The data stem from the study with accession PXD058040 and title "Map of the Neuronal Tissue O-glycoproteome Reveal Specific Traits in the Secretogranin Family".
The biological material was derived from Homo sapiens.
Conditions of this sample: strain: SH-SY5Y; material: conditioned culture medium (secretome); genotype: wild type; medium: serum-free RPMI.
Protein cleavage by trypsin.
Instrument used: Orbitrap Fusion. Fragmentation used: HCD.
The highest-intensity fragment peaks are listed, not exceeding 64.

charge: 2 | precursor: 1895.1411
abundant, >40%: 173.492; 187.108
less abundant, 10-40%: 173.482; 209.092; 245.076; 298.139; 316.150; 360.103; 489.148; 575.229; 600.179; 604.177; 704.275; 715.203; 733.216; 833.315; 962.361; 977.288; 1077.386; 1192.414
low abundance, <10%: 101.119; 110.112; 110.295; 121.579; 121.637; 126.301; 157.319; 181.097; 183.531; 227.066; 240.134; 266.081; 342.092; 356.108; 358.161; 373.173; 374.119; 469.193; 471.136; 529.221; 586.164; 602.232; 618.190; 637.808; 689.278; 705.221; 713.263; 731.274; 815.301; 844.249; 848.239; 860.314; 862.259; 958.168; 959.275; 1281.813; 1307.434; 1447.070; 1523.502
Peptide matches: {"KEDSDEEEDDDSEEDEEDDEDEDEDEDEIEPA": 0.90}
Mods: none; Formula: C144H205N33O87; Monoisotopic mass: 3788.2631 Da; Precursor error: +1.2 ppm; Matched intensity: 42%; Protein: Nucleolin (NCL, P19338); Protein positions: 142-173; Measured neutral mass: 3788.268 Da
Peak labels:
  187.108 y2
  240.134 b2-H2O
  298.139 y3-H2O
  316.150 y3
  342.092 int(EDD-H2O)
  356.108 int(DEE-H2O)
  358.161 int(DEI)
  360.103 int(EDD)
  373.173 b3
  374.119 int(DEE)
  489.148 int(EEDD)
  575.229 b5
  704.275 b6
  815.301 b7-H2O
  833.315 b7
  962.361 b8
  1077.386 b9
  1192.414 b10
  1307.434 b11
  1523.502 b13